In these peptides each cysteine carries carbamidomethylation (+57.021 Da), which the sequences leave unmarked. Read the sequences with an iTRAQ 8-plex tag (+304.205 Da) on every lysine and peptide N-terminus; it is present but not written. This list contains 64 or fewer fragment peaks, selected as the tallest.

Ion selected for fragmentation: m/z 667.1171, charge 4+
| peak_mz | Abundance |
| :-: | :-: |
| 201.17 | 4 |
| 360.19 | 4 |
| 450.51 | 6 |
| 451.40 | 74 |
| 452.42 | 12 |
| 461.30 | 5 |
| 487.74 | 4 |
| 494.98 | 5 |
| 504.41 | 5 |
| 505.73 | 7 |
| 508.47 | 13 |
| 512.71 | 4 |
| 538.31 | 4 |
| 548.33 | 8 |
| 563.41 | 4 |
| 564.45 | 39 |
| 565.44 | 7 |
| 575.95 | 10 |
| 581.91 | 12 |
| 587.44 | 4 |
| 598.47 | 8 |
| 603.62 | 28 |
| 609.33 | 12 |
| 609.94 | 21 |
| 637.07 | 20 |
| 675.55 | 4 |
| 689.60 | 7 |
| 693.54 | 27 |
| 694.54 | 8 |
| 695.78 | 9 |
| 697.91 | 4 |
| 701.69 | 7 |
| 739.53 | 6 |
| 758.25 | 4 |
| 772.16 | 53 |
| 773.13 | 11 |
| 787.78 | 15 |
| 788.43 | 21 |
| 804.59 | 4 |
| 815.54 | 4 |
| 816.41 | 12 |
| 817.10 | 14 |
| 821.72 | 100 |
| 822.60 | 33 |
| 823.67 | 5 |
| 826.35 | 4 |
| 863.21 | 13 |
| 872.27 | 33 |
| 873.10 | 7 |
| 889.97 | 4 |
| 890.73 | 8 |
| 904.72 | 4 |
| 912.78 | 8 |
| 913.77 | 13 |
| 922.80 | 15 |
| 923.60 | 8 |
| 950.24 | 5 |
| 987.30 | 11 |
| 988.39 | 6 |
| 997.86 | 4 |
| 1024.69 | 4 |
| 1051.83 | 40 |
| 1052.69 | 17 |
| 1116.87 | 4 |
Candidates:
1. IVDRIDSDGD[-18.0106]GLVTTEELK - 0.75
2. IVDRIDSD[-18.0106]GDGLVTTEELK - 0.05
Matched peaks, assuming the first: y1 at 451.40, y1+i at 452.42, y2 at 564.45, y2+i at 565.44, b8(2+) at 609.94, y3-18 at 675.55, y3 at 693.54, y3+i at 694.54, y10(2+) at 695.78, b12(2+) at 772.16, b4 at 788.43, y4-18 at 804.59, b13(2+) at 821.72, y4 at 822.60, y4+i at 823.67, b14-18(2+) at 863.21, b14(2+) at 872.27, b15-18(2+) at 913.77, b15(2+) at 922.80, b16(2+) at 987.30, y6 at 1024.69, b17(2+) at 1051.83

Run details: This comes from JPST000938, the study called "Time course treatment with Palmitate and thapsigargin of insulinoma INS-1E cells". The sample originates from Rattus rattus. The sample: material: INS-1E insulinoma cells; strain: INS-1E. The enzyme used for digestion was trypsin. MS instrument: LTQ Orbitrap Velos | fragmentation: CID. Fragment tolerance: 0.5 m/z.